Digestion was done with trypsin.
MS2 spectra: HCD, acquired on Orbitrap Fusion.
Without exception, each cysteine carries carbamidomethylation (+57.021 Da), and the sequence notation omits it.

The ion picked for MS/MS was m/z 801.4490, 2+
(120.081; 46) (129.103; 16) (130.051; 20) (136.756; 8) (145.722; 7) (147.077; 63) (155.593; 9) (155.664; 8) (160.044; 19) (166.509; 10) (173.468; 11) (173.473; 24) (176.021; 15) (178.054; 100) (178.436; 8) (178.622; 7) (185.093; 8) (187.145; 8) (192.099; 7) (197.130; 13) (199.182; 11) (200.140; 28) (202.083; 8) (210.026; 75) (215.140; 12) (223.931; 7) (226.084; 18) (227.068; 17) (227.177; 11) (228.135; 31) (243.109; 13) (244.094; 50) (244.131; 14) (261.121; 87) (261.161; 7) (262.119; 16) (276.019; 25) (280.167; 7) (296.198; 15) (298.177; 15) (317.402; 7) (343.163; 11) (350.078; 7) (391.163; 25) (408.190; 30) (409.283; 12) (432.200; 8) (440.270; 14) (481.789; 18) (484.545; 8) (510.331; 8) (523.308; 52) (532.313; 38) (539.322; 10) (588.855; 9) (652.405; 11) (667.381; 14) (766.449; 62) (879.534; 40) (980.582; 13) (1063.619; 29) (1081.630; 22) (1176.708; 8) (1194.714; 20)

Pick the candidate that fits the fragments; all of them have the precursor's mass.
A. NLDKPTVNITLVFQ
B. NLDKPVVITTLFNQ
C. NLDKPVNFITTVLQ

NLDKPVVITTLFNQ, option B. Matched ions (b and y): 3 for A, 12 for B and 4 for C.

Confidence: 99%
Interpreted peaks:
m/z 120.081: imm. F
m/z 130.051: y1-NH3
m/z 147.077: y1
m/z 187.145: internal IT-CO
m/z 197.130: internal PV
m/z 200.140: a2
m/z 215.140: internal IT
m/z 228.135: b2
m/z 243.109: y2-H2O
m/z 244.094: y2-NH3
m/z 244.131: internal DK
m/z 261.121: y2
m/z 261.161: internal LF
m/z 262.119: internal FN
m/z 296.198: internal PVV
m/z 343.163: b3
m/z 391.163: y3-NH3
m/z 408.190: y3
m/z 409.283: internal PVVI
m/z 440.270: b8++
m/z 481.789: b9-H2O++
m/z 510.331: internal PVVIT
m/z 532.313: b10-H2O++
m/z 588.855: b11-H2O++
m/z 667.381: b6
m/z 766.449: b7
m/z 879.534: b8
m/z 980.582: b9
m/z 1063.619: b10-H2O
m/z 1081.630: b10
m/z 1176.708: b11-H2O
m/z 1194.714: b11